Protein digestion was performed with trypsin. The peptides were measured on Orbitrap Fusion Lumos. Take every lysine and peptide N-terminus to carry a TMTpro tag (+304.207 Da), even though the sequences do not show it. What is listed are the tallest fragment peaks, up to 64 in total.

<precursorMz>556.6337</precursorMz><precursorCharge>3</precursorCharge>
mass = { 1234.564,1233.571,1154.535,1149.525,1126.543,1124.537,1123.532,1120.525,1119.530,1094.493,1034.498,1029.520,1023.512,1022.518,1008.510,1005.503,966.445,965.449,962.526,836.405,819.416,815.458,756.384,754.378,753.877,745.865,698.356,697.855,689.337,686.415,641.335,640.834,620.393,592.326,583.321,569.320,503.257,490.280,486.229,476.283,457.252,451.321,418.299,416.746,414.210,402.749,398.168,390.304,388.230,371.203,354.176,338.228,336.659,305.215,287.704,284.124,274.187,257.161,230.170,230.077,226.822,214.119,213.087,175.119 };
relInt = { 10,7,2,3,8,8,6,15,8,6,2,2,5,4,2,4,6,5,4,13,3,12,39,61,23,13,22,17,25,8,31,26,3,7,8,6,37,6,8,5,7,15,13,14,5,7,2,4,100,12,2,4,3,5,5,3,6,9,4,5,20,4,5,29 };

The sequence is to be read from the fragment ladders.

Taking the precursor at m/z 556.6337 with its charge of 3+, we get a neutral mass of 1666.879 Da.

y series (read from the C-terminus; start 19.018, water plus a proton):
y1 175.119: +156.101 = R
y2 274.187: +99.068 = V
y3 388.230: +114.043 = N
y4 503.257: +115.027 = a gap consistent with D
y5 689.337: +186.080 = W
y6 836.405: +147.068 = F
y7 965.449: +129.044 = E
y8 1094.493: +129.044 = E
How far from the last y ion to MH+? 573.39 = perhaps L/I + R, after taking off the terminal +304.21 (order unknown)

Putting the steps together: <gap 573.39>EEFW<gap 115.027>NVR. This is not a full sequence.

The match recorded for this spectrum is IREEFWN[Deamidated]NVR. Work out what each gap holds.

The gap of 573.39 is [TMTpro]-IR, calculated 573.392.
The gap of 115.027 is N[Deamidated], calculated 115.027.
The peptide's calculated mass is 1666.875 Da.

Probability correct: 99%
Peaks accounted for: 175.119 [y1]; 214.119 [int. NV]; 230.077 [int. N[Deamidated]N]; 257.161 [y2-17]; 274.187 [y2]; 287.704 [b2^2+]; 305.215 [whole tag]; 336.659 [y5-17^2+]; 371.203 [y3-17]; 388.230 [y3]; 390.304 [a1]; 416.746 [b4^2+]; 418.299 [b1]; 486.229 [y4-17]; 490.280 [b5^2+]; 503.257 [y4]; 583.321 [b6^2+]; 640.834 [b7^2+]; 641.335 [b7^2+ isotope]; 686.415 [b3-17]; 689.337 [y5]; 697.855 [b8^2+]; 698.356 [b8^2+ isotope]; 815.458 [b4-17]; 836.405 [y6]; 962.526 [b5-17]; 965.449 [y7]; 966.445 [y7 isotope]; 1094.493 [y8]; 1233.571 [y9-17]; 1234.564 [y9-17 isotope]